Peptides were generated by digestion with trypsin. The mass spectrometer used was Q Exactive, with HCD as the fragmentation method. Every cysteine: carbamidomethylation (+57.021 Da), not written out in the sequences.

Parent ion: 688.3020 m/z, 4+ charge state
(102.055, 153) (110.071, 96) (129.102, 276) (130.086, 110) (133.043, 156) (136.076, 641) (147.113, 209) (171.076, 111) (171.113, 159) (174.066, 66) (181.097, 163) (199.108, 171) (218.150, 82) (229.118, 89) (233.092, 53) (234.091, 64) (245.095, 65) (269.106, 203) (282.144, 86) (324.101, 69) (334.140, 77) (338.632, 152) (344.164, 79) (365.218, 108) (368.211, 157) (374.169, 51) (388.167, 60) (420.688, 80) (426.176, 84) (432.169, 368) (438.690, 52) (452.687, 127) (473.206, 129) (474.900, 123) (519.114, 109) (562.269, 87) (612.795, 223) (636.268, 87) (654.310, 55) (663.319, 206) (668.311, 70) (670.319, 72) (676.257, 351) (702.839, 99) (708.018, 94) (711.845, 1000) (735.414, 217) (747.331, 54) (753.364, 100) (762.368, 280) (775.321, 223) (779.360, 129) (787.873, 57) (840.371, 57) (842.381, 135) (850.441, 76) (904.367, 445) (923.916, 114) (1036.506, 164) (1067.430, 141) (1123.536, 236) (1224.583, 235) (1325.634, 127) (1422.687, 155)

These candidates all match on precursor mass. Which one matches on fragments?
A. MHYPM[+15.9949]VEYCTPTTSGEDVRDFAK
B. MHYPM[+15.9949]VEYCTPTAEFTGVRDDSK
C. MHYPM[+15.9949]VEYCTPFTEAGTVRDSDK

A
For the b and y ions, the match counts are 28 for A, 20 for B and 18 for C.

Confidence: 0.99
Assigned peaks:
  147.113 y1+
  218.150 y2+
  365.218 y3+
  735.414 y6+
  368.211 y6++
  850.441 y7+
  1036.506 y9+
  1123.536 y10+
  562.269 y10++
  1224.583 y11+
  612.795 y11++
  1325.634 y12+
  663.319 y12++
  1422.687 y13+
  711.845 y13++
  474.900 y13+++
  762.368 y14++
  842.381 y15++
  923.916 y16++
  269.106 b2+
  432.169 b3+
  676.257 b5+
  338.632 b5++
  775.321 b6+
  388.167 b6++
  904.367 b7+
  452.687 b7++
  1067.430 b8+
  129.102 y1-H2O+
  130.086 y1-NH3+
  654.310 y12-H2O++
  702.839 y13-H2O++
  753.364 y14-H2O++
  840.371 b7-CH4SO+
  747.331 a6+
  171.113 internal-TP-CO
  181.097 internal-TP-H2O
  199.108 internal-TP
  229.118 internal-VE
  245.095 internal-PM[+15.9949]
  324.101 internal-YC
  334.140 internal-DFA
  344.164 internal-PM[+15.9949]V
  473.206 internal-PM[+15.9949]VE
  636.268 internal-PM[+15.9949]VEY
  102.055 immonium E
  110.071 immonium H
  133.043 immonium C(cam)
  136.076 immonium Y